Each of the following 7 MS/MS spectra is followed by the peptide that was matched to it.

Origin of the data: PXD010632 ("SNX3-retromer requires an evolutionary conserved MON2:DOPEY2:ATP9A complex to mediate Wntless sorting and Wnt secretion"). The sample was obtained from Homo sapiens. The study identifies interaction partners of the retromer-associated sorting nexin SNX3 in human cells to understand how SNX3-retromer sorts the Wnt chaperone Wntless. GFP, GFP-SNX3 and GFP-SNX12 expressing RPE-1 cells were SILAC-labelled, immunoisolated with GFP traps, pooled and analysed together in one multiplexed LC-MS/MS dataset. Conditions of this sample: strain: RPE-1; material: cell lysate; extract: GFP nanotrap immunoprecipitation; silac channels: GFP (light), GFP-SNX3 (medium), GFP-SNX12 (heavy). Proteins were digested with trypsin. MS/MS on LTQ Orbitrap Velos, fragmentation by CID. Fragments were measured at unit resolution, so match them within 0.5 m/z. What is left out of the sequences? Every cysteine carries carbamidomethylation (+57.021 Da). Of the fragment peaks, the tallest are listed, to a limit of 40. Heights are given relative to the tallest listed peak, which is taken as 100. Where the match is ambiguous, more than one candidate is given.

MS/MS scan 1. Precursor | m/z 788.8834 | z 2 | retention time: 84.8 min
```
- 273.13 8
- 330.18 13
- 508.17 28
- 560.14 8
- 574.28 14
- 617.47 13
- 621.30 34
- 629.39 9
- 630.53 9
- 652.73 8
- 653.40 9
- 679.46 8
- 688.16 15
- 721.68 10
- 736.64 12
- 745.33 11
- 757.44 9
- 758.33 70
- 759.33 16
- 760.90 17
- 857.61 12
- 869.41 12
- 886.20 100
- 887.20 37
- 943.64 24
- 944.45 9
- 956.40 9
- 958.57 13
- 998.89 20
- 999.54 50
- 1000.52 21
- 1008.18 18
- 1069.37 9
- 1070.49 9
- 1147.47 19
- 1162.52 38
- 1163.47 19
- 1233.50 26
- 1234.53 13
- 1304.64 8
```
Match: SNAAAYLQHLCYR[Label:13C(6)15N(4)] (confidence 0.99)
Modifications: a heavy SILAC label on R13 | Source protein: Catenin delta-1 (CTNND1, O60716) | Species: Homo sapiens
Ion assignments: {"886.20": "y6", "758.33": "y5", "999.54": "y7", "1162.52": "y8", "887.20": "y6 M+1", "621.30": "y4", "508.17": "y3", "1233.50": "y9", "1000.52": "y7 M+1", "1163.47": "y8 M+1", "759.33": "y5 M+1", "617.47": "y9(2+)", "330.18": "y2-H2O", "1234.53": "y9 M+1", "869.41": "y6-NH3", "745.33": "y12(2+)", "956.40": "b9", "1069.37": "b10", "652.73": "y10(2+)", "1304.64": "y10", "560.14": "b6-H2O", "273.13": "b3"}

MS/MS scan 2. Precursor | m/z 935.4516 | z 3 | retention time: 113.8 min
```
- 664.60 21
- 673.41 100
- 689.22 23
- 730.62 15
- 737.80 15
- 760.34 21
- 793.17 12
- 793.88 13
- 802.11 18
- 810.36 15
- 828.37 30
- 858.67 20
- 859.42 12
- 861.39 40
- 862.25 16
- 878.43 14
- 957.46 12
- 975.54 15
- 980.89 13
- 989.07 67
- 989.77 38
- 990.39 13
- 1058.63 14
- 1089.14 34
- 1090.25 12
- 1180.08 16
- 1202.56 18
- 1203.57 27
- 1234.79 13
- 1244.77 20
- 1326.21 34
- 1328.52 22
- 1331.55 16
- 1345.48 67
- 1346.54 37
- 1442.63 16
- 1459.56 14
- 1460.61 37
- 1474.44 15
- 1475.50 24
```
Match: LLGADSATVFNIQEPEEETANQEYK[Label:13C(6)15N(2)] (confidence 0.90)
Modifications: a heavy SILAC label on K25 | Source protein: Palladin (PALLD, Q8WX93) | Species: Homo sapiens
Ion assignments: {"673.41": "y11(2+)", "1345.48": "y11", "989.07": "y16(2+)", "861.39": "y7", "1346.54": "y11 M+1", "1089.14": "y18(2+)", "828.37": "b9", "689.22": "y5", "1328.52": "y11-NH3", "760.34": "y6", "858.67": "y14(2+)", "1202.56": "b12", "802.11": "y13(2+)", "1442.63": "b14-NH3", "862.25": "y7 M+1", "810.36": "b9-H2O", "1474.44": "y12", "737.80": "y12(2+)", "975.54": "b10", "730.62": "b14(2+)", "1459.56": "b14", "1058.63": "b20(2+)", "990.39": "y8", "957.46": "b10-H2O"}

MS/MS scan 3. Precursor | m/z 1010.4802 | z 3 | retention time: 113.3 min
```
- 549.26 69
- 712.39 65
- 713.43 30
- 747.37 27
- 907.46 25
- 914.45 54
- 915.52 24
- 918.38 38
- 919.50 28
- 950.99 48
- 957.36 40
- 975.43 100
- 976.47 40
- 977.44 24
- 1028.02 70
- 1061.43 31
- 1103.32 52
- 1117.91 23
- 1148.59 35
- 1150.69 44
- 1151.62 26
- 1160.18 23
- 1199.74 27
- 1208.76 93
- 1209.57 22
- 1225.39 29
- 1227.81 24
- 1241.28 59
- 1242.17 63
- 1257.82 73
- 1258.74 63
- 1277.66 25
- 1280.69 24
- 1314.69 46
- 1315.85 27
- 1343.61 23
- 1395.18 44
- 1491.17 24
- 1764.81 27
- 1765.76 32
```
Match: SGDAAIVDM[Oxidation]VPGK[Label:13C(6)15N(2)]PMCVESFSDYPPLGR[Label:13C(6)15N(4)] (confidence 0.99)
Modifications: oxidation on M9, a heavy SILAC label on K13 and a heavy SILAC label on R28
Ion assignments: {"975.43": "b10", "1208.76": "y21(2+)", "1257.82": "y22(2+)", "1028.02": "y18(2+)", "549.26": "y5", "712.39": "y6", "1241.28": "b23(2+)", "914.45": "y8", "950.99": "y16(2+)", "1314.69": "y23(2+)", "1150.69": "b22-H2O(2+) or y20(2+)", "976.47": "b10 M+1", "1148.59": "y10", "1765.76": "y15 M+1", "1061.43": "y9", "713.43": "y6 M+1", "747.37": "b15(2+)", "1764.81": "y15", "1199.74": "y21-H2O(2+)", "1277.66": "y11", "1280.69": "b24-H2O(2+)", "915.52": "y8 M+1"}

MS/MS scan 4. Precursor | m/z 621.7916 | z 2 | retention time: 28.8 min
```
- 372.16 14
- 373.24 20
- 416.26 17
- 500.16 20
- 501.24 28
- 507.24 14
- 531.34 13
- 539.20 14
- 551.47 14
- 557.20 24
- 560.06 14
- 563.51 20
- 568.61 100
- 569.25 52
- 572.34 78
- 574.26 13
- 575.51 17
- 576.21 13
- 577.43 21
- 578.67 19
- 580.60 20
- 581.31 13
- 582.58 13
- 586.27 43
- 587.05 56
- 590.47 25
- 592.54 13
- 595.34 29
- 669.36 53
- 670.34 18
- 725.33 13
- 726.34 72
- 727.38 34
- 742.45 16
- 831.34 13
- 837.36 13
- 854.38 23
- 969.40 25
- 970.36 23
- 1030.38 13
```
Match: WSDQGPAQTSR[Label:13C(6)15N(4)] (confidence 0.99)
Modifications: a heavy SILAC label on R11 | Source protein: 182 kDa tankyrase-1-binding protein (TNKS1BP1, Q9C0C2) | Species: Homo sapiens
Ion assignments: {"572.34": "y5", "726.34": "y7", "669.36": "y6", "727.38": "y7 M+1", "501.24": "y4", "969.40": "y9", "557.20": "b5-NH3", "854.38": "y8", "500.16": "b4-NH3", "373.24": "y3", "670.34": "y6 M+1", "742.45": "b7", "574.26": "b5", "837.36": "y8-NH3", "725.33": "b7-NH3"}

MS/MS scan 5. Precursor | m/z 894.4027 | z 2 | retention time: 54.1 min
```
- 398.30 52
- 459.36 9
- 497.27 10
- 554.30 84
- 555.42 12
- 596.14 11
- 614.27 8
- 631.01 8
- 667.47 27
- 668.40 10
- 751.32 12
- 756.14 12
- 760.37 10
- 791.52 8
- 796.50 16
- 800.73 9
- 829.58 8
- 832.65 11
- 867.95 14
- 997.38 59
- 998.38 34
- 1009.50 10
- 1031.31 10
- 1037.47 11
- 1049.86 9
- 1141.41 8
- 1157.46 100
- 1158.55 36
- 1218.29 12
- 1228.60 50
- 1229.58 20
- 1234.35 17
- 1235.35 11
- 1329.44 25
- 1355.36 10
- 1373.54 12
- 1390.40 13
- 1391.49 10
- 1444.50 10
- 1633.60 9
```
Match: GDNGDTACSNEIGVGVSK[Label:13C(6)15N(2)] (confidence 0.99)
Modifications: a heavy SILAC label on K18 | Source protein: Fibrillin-1 (FBN1, P35555) | Species: Homo sapiens
Ion assignments: {"1157.46": "y11", "554.30": "y6", "997.38": "y10", "398.30": "y4", "1228.60": "y12", "1158.55": "y11 M+1", "998.38": "y10 M+1", "667.47": "y7", "1329.44": "y13", "1229.58": "y12 M+1", "1234.35": "b12", "796.50": "y8", "1390.40": "b14", "1373.54": "b14-NH3", "555.42": "y6 M+1", "751.32": "y15(2+)", "1235.35": "b12 M+1", "668.40": "y7 M+1", "1444.50": "y14", "497.27": "y5", "1391.49": "b14 M+1", "1633.60": "b17", "614.27": "b7-NH3", "791.52": "b8", "631.01": "b7"}

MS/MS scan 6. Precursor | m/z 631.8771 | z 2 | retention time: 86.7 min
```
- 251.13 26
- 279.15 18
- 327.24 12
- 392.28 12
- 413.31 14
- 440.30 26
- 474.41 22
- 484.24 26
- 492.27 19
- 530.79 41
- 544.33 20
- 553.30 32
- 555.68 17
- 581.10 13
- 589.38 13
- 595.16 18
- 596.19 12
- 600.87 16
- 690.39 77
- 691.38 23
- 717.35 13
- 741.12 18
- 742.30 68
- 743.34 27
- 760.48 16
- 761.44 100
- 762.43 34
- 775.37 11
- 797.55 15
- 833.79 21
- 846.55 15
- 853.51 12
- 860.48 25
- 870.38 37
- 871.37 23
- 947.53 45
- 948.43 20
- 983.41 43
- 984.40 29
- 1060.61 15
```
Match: TTISVAHLLAAR[Label:13C(6)15N(4)] (confidence 0.99)
Modifications: a heavy SILAC label on R12 | Source protein: Protein FAM98A (FAM98A, Q8NCA5) | Species: Homo sapiens
Ion assignments: {"761.44": "y7", "690.39": "y6", "947.53": "y9", "530.79": "y10(2+)", "762.43": "y7 M+1", "553.30": "y5", "440.30": "y4", "484.24": "b5-H2O", "860.48": "y8", "691.38": "y6 M+1", "474.41": "y9(2+)", "948.43": "y9 M+1", "1060.61": "y10 or b11-H2O", "327.24": "y3"}

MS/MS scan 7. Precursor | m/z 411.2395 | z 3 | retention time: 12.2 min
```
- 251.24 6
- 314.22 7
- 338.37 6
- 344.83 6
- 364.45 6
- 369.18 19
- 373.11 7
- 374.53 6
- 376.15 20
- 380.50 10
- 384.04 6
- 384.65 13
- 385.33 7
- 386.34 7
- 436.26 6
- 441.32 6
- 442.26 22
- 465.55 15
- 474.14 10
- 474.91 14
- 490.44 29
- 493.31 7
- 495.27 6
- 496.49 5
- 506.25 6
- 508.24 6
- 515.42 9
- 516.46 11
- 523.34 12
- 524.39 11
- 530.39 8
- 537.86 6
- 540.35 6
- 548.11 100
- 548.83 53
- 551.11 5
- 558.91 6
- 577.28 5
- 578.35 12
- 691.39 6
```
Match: K[Label:13C(6)15N(2)]FEQLK[Label:13C(6)15N(2)]QER[Label:13C(6)15N(4)] (confidence 0.99)
Modifications: a heavy SILAC label on K1, a heavy SILAC label on K6 and a heavy SILAC label on R9 | Source protein: Polyadenylate-binding protein 4 (PABPC4, Q13310) | Species: Homo sapiens
Ion assignments: {"548.11": "y8(2+)", "442.26": "y3", "474.91": "y7(2+)", "523.34": "b4-H2O", "578.35": "y4", "515.42": "b8-H2O(2+)", "385.33": "a3", "314.22": "y2", "691.39": "y5"}